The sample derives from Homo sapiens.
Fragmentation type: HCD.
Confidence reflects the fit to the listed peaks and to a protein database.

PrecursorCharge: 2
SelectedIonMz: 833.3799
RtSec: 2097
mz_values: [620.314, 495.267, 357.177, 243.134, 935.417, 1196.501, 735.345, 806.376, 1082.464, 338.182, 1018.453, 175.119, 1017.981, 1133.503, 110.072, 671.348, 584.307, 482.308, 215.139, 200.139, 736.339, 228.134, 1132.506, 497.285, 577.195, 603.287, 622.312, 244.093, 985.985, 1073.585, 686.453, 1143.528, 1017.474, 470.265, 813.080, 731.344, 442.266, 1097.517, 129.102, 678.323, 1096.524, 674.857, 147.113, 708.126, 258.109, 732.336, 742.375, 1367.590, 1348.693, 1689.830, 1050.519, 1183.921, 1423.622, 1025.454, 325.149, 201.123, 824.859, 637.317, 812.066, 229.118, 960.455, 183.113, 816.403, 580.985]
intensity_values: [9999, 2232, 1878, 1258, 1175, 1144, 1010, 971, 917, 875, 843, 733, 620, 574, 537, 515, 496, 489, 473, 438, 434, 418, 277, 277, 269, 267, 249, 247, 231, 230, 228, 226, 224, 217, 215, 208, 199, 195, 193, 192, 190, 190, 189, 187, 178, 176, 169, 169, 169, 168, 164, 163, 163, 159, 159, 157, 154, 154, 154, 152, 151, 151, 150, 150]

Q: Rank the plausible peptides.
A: IENLNM[+15.9949]EADPGQYR
P(correct): 99%

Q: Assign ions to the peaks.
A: {"y(5)": 620.31, "b(3)": 357.18, "b(2)": 243.13, "y(8)": 935.42, "y(10)": 1196.50, "y(6)": 735.35, "y(7)": 806.38, "y(9)": 1082.46, "y(2)": 338.18, "y(9)-CH4SO": 1018.45, "y(1)": 175.12, "b(5)": 584.31, "a(2)": 215.14, "internal-NL-CO": 200.14, "internal-NL": 228.13, "y(10)-CH4SO": 1132.51, "y(5)-NH3": 603.29, "internal-EN": 244.09, "b(4)": 470.27, "b(6)": 731.34, "a(4)": 442.27, "y(12)": 1423.62, "prec-NH3²⁺": 824.86}

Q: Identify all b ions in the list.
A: b2, b3, b4, b5 and b6.

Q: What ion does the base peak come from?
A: The identity of the m/z 620.314 peak is y(5): the last 5 residues (PGQYR), charge 1+.

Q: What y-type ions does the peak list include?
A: y1, y2, y5, y6, y7, y8, y9, y10 and y12.